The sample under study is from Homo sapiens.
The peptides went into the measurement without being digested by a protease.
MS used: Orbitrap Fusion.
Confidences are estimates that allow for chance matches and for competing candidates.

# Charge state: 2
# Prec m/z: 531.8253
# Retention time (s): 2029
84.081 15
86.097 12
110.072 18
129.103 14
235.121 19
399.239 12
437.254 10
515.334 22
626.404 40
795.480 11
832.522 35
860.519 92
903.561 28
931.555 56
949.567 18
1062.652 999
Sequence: RLEVKPHAL, probability 0.99
Modified residues: none; Elemental formula: C48H83N15O12; Theoretical neutral mass: 1061.6346 Da; Precursor mass error: +1.4 ppm; Matched intensity: 94%; Backbone bonds with an ion: 4 of 8; Source protein: Ribosomal protein uL30-like (RPL7L1, Q6DKI1); Location: 80-88; Organism: Homo sapiens; Measured neutral mass: 1061.636 Da
Labelled peaks:
  84.081 immonium K-NH3
  86.097 immonium L/I
  110.072 immonium H
  399.239 b3
  437.254 y4
  626.404 b5
  832.522 a7
  860.519 b7
  903.561 a8
  931.555 b8
  1062.652 precursor